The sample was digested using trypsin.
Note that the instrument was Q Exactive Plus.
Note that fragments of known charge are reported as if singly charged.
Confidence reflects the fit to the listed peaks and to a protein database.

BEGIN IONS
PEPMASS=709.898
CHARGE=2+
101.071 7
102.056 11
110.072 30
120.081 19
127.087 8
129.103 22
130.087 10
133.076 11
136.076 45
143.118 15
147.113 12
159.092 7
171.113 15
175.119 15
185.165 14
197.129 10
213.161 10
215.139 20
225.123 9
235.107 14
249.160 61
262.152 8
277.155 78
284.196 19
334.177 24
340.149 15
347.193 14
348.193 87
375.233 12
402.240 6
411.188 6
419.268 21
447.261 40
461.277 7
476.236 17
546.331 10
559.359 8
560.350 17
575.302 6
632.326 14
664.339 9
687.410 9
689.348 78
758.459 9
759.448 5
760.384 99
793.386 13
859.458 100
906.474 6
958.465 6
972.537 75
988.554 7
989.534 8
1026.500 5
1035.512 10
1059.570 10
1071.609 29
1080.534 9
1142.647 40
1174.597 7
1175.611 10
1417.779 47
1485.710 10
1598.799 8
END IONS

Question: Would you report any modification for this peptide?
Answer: Negative.

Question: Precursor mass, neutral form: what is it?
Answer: The value is 1417.781 Da, the product of (m/z − 1.00728) and 2.

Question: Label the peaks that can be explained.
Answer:
y1 +K	147.113
y3 +AE	347.193
y4 +E	476.236
y5 +V	575.302
y6 +G	632.326
y7 +G	689.348
y8 +A	760.384
y9 +V	859.458
y10 +L	972.537
y11 +V	1071.609
y12 +A	1142.647
b2 +IY	277.155
b3 +A	348.193
b4 +V	447.261
b5 +L	560.350
y1-18	129.103
y1-17	130.087
a2	249.160
a4	419.268
internal AV-28	143.118
internal AV	171.113
internal VL-28	185.165
internal VL	213.161
internal YA	235.107
internal AVL	284.196
internal YAV	334.177
E immonium	102.056
Y immonium	136.076

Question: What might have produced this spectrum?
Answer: IYAVLVAGGVEAEK (very strong, 99%)

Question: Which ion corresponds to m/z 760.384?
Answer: m/z 760.384 corresponds to y8, i.e. the last 8 residues (AGGVEAEK), charge 1+.